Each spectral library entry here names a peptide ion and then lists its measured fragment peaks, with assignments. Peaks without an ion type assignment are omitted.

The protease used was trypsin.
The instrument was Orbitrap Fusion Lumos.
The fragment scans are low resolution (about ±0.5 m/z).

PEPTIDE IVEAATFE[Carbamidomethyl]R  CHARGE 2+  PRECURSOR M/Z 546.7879
175.1: 3 y1
185.2: 16 a2
213.2: 11 b2
342.3: 3 b3
344.2: 2 y2-NH3
361.3: 3 y2
413.3: 2 b4
456.3: 2 a5
484.2: 3 b5
591.4: 2 y4-H2O
609.3: 13 y4
680.5: 23 y5
751.4: 31 y6
862.5: 8 y7-H2O
880.5: 100 y7
979.6: 18 y8
Reliability: 0.90